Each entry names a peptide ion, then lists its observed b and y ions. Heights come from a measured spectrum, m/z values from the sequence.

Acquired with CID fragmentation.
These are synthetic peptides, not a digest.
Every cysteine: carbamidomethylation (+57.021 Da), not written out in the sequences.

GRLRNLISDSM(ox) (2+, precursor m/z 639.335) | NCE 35
412.267 (125) [b7^2], 513.296 (10000) [b9^2],
556.812 (375) [b10^2]

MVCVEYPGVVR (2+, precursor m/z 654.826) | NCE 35
231.116 (400) [b2], 274.187 (500) [y2],
373.256 (200) [y3], 391.147 (2500) [b3],
430.277 (200) [y4], 490.215 (1600) [b4],
527.330 (4900) [y5], 539.771 (10000) [y9^2],
589.305 (500) [y10^2], 619.258 (2500) [b5],
690.393 (4700) [y6], 782.321 (2600) [b6],
819.436 (6499) [y7], 879.374 (100) [b7],
918.504 (3401) [y8], 1035.464 (700) [b9],
1078.535 (2400) [y9], 1134.532 (400) [b10]

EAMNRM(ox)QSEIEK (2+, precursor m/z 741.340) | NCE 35
276.155 (3889) [y2], 389.239 (5557) [y3],
518.282 (555) [y4], 547.224 (2778) [b9^2],
575.780 (1666) [y9^2], 602.271 (1666) [b5],
603.766 (2778) [b10^2], 605.314 (2778) [y5],
641.300 (2222) [y10^2], 668.287 (1666) [b11^2],
676.818 (9443) [y11^2], 733.373 (2222) [y6],
877.365 (2222) [b7], 880.408 (1666) [y7],
964.398 (2778) [b8], 1093.440 (10000) [b9],
1206.524 (9443) [b10], 1335.567 (8887) [b11]

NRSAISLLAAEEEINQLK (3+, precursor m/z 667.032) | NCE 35
260.197 (1100) [y2], 271.151 (100) [b2],
358.183 (200) [b3], 371.714 (800) [b7^2],
372.716 (200) [y6^2], 388.255 (1200) [y3],
428.256 (900) [b8^2], 429.220 (600) [b4],
463.775 (2500) [b9^2], 499.293 (2400) [b10^2],
501.759 (100) [y8^2], 502.298 (5898) [y4],
537.277 (600) [y9^2], 542.305 (500) [b5],
563.814 (1200) [b11^2], 572.796 (400) [y10^2],
615.382 (2100) [y5], 628.336 (2100) [b12^2],
629.337 (800) [b6], 685.880 (200) [y12^2],
692.857 (4099) [b13^2], 729.396 (100) [y13^2],
742.421 (1000) [b7], 744.425 (1899) [y6],
749.399 (4500) [b14^2], 806.420 (2600) [b15^2],
821.457 (200) [y15^2], 855.505 (1200) [b8],
870.450 (5298) [b16^2], 873.468 (1700) [y7],
926.992 (10000) [b17^2], 997.579 (700) [b10],
1002.510 (1300) [y8], 1073.547 (800) [y9],
1126.621 (300) [b11], 1144.584 (400) [y10]

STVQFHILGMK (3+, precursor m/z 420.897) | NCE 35
189.087 (700) [b2], 335.175 (200) [y3],
349.705 (200) [y6^2], 423.239 (100) [y7^2],
448.259 (300) [y4], 487.268 (700) [y8^2],
536.802 (10000) [y9^2], 557.789 (100) [b10^2],
561.343 (300) [y5], 587.326 (300) [y10^2],
845.470 (200) [y7]

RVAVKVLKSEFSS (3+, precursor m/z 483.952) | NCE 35
193.082 (600) [y2], 213.645 (200) [b4^2],
256.177 (200) [b2], 277.692 (200) [b5^2],
327.214 (1500) [b3], 340.150 (100) [y3],
383.769 (1400) [b7^2], 399.206 (500) [y7^2],
426.282 (2400) [b4], 447.816 (1300) [b8^2],
448.740 (3799) [y8^2], 469.193 (2100) [y4],
491.332 (200) [b9^2], 512.787 (200) [y9^2],
554.377 (2200) [b5], 555.853 (1300) [b10^2],
556.225 (700) [y5], 562.322 (100) [y10^2],
629.388 (7402) [b11^2], 653.446 (400) [b6],
672.904 (10000) [b12^2], 684.320 (1000) [y6],
797.404 (1200) [y7], 896.472 (500) [y8]

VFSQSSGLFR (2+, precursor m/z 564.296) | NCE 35
175.119 (200) [y1], 247.144 (2300) [b2],
322.187 (1100) [y2], 334.176 (600) [b3],
435.271 (300) [y3], 441.227 (1300) [y8^2],
462.235 (600) [b4], 492.293 (1400) [y4],
514.762 (1100) [y9^2], 549.267 (600) [b5],
579.325 (1700) [y5], 636.299 (300) [b6],
666.357 (3101) [y6], 693.320 (100) [b7],
794.416 (1300) [y7], 806.404 (600) [b8],
881.448 (10000) [y8], 953.473 (400) [b9],
1028.516 (200) [y9]

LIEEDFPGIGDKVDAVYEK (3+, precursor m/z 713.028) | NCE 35
227.175 (300) [b2], 356.218 (100) [b3],
562.285 (300) [y10^2], 600.288 (100) [b5],
695.864 (1000) [y13^2], 769.398 (800) [y14^2],
826.912 (900) [y15^2], 891.433 (1600) [y16^2],
955.955 (10000) [y17^2], 1012.497 (300) [y18^2]

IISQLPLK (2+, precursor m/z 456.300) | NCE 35
147.113 (200) [y1], 227.175 (2800) [b2],
314.207 (200) [b3], 343.216 (100) [y6^2],
357.250 (500) [y3], 399.758 (300) [y7^2],
442.266 (300) [b4], 470.334 (200) [y4],
555.350 (300) [b5], 598.392 (300) [y5],
652.403 (200) [b6], 685.424 (10000) [y6],
765.487 (300) [b7], 798.508 (400) [y7]

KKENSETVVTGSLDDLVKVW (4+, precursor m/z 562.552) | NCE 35
205.097 (1600) [y1], 304.166 (1700) [y2],
322.710 (400) [y5^2], 358.682 (200) [b6^2],
372.868 (100) [b10^3], 380.224 (400) [y6^2],
420.886 (300) [b12^3], 432.261 (3201) [y3],
437.737 (500) [y7^2], 458.740 (1100) [b8^2],
494.279 (500) [y8^2], 496.923 (1300) [b14^3],
500.283 (200) [b4], 508.275 (1300) [b9^2],
531.329 (6299) [y4], 535.265 (1801) [b15^3],
537.795 (200) [y9^2], 572.960 (3000) [b16^3],
587.315 (700) [b5], 605.983 (1400) [b17^3],
630.825 (2600) [b12^2], 644.413 (1100) [y5],
648.681 (9302) [b18^3], 666.364 (300) [y12^2],
681.704 (4600) [b19^3], 687.367 (2300) [b13^2],
707.035 (300) [y19^3], 744.881 (1700) [b14^2],
759.440 (1100) [y6], 802.394 (10000) [b15^2],
858.936 (3401) [b16^2], 874.467 (800) [y7],
908.470 (6299) [b17^2], 972.518 (2800) [b18^2]

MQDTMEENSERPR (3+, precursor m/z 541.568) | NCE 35
260.106 (600) [b2], 375.133 (200) [b3],
379.699 (200) [y6^2], 444.220 (200) [y7^2],
508.741 (300) [y8^2], 574.262 (600) [y9^2],
624.786 (800) [y10^2], 682.299 (10000) [y11^2],
746.328 (2900) [y12^2]

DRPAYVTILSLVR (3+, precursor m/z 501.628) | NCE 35
175.119 (444) [y1], 274.187 (3333) [y2],
294.197 (555) [y5^2], 350.739 (778) [y6^2],
351.682 (1000) [b6^2], 387.271 (3667) [y3],
401.263 (1333) [y7^2], 402.206 (3223) [b7^2],
440.225 (111) [b4], 450.797 (5332) [y8^2],
458.748 (5225) [b8^2], 474.303 (10000) [y4],
515.290 (4888) [b9^2], 558.806 (3333) [b10^2],
587.388 (9888) [y5], 603.289 (889) [b5],
615.348 (1888) [b11^2], 616.374 (222) [y11^2],
664.882 (2333) [b12^2], 700.472 (1000) [y6],
702.357 (1888) [b6], 801.519 (889) [y7],
803.405 (1555) [b7], 916.489 (1222) [b8]

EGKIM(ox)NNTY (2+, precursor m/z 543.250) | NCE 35
182.081 (5527) [y1], 283.129 (2632) [y2],
315.166 (526) [b3], 397.172 (526) [y3],
402.189 (1053) [b7^2], 428.250 (1316) [b4],
452.713 (10000) [b8^2], 511.215 (5791) [y4],
575.286 (1842) [b5], 658.250 (1578) [y5],
689.329 (789) [b6], 771.334 (1053) [y6],
803.372 (1316) [b7], 904.419 (3420) [b8]